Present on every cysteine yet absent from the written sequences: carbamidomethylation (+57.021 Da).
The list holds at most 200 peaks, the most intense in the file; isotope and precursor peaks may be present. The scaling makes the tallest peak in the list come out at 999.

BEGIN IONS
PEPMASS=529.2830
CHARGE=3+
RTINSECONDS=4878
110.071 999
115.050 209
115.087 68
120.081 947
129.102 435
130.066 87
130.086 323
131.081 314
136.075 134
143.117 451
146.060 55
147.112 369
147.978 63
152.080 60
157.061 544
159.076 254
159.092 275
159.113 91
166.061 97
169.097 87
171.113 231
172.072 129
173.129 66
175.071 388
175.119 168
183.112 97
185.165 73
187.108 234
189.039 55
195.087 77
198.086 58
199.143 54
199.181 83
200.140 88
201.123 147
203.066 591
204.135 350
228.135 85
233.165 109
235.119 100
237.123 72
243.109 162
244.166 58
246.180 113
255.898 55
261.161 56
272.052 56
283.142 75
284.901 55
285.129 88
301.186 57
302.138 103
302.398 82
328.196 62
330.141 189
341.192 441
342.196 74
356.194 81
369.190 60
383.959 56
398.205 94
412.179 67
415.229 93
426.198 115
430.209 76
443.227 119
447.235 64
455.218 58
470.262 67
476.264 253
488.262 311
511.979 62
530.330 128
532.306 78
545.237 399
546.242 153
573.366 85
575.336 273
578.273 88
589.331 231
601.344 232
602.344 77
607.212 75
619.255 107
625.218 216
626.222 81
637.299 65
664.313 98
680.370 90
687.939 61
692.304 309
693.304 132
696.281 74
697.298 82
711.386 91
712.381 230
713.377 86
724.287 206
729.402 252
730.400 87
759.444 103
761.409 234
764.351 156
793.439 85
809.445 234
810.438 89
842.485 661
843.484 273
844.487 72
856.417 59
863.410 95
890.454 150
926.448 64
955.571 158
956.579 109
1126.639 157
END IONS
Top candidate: SDVSAGNILQLFHGK, probability 0.99
Chemical formula: C70H112N20O22
Error: +0.7 ppm
Share of listed intensity explained: 43%
Protein: Heparin cofactor 2 (SERPIND1, P05546)
Taxon: Homo sapiens
Neutral mass: 1584.827 Da
Termini: one end was not made by the enzyme
Matched peaks: imm H at 110.071, imm F at 120.081, y7 at 842.485, b2 at 203.066, y3 at 341.192, y1-H2O at 129.102, a2 at 175.071, y1 at 147.112, y2 at 204.135, y1-NH3 at 130.086, y4 at 488.262, y7 iso1 at 843.484, y6 at 729.402, y2-NH3 at 187.108, y5 at 601.344, y6-NH3 at 712.381, int. SAGN at 330.141, int. AGN at 243.109, y8 at 955.571, y10 at 1126.639, y8 iso1 at 956.579, b3 at 302.138, y6 iso1 at 730.400, int. AGNI at 356.194, y5 iso1 at 602.344, y3 iso1 at 342.196, y7 iso2 at 844.487

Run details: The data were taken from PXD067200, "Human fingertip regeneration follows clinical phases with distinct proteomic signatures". Origin (species): Homo sapiens. The sample: material: wound fluid; clinical group: fingertip amputation wound; treatment: silicone finger cap. enzyme=trypsin. Which instrument? Q Exactive HF.